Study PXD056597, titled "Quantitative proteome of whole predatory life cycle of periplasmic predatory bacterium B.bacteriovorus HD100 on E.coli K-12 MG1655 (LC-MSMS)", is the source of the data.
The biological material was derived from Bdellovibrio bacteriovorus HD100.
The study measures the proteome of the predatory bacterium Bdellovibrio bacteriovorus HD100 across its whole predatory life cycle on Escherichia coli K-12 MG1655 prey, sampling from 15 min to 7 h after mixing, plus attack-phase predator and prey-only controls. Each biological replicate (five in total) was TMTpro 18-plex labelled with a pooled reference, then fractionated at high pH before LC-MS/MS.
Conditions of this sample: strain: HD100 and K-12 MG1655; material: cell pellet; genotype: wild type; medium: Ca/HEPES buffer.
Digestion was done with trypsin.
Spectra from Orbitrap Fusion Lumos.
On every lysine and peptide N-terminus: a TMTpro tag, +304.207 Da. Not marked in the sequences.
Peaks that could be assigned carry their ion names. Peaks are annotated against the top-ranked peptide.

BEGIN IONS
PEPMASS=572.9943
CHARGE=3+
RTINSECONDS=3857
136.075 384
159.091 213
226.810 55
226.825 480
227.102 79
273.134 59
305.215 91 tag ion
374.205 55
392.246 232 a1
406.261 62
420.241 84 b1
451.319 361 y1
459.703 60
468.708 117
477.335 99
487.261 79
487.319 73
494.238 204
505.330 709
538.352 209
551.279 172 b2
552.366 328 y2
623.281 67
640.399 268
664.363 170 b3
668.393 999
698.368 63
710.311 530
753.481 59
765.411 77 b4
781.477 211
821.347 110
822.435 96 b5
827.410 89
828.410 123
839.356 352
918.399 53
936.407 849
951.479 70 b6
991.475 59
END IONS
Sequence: DMITGETLTK
Confidence: very high, 99%
Also possible: -
Modifications: only the fixed ones | Formula: C62[13C]14H131N13[15N]4O24S | Share of listed intensity explained: 20% | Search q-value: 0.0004 | Organism: Bdellovibrio bacteriovorus | Neutral mass: 1715.961 Da